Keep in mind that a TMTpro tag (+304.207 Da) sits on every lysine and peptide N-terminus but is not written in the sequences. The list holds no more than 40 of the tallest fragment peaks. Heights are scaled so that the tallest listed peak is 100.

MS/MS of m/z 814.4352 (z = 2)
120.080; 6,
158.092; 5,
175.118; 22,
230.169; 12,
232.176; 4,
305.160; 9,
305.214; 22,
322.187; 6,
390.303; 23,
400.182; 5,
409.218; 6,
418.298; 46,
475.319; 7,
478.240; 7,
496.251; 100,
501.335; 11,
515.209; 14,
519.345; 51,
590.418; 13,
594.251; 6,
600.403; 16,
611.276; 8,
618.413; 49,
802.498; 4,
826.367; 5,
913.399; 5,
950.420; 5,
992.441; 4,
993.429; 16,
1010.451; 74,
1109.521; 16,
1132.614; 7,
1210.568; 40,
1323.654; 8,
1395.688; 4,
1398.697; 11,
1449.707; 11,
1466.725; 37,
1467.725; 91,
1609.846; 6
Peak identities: 175.118 is y1 +R, 322.187 is y2 +F, 409.218 is y3 +S, 496.251 is y4 +S, 611.276 is y5 +N(deam), 826.367 is y7 +SQ, 913.399 is y8 +S, 1010.451 is y9 +P, 1109.521 is y10 +V, 1210.568 is y11 +T, 418.298 is b1 +L, 519.345 is b2 +T, 618.413 is b3 +V, 802.498 is b5 +PS, 1132.614 is b8 +SQN(deam), 158.092 is y1-NH3, 305.160 is y2-NH3, 478.240 is y4-H2O, 594.251 is y5-NH3, 992.441 is y9-H2O, 993.429 is y9-NH3, 501.335 is b2-H2O, 600.403 is b3-H2O, 390.303 is a1, 590.418 is a3, 400.182 is int. PSSQ, 515.209 is int. PSSQN(deam), 120.080 is immonium F, 305.214 is intact tag
Peptide matches:
1. LTVPSSQN(deam)SSFR (confidence 99%)
Modifications: deamidation on N8 | Formula: C64[13C]7H115N17[15N]2O24 | Calculated mass: 1626.8538 Da | Matched intensity: 75% | Bond coverage: 10 of 11 | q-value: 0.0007 | Organism: Mus musculus | Measured neutral mass: 1626.856 Da | Stretches of unproven order: S6-Q7

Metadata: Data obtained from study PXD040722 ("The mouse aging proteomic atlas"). Sample origin: Mus musculus. Conditions of this sample: strain: C57BL/6J; genotype: wild type; mixed in run: ages 6, 15, 24 and 30 months. The digestion used trypsin. The instrument was Orbitrap Fusion Lumos.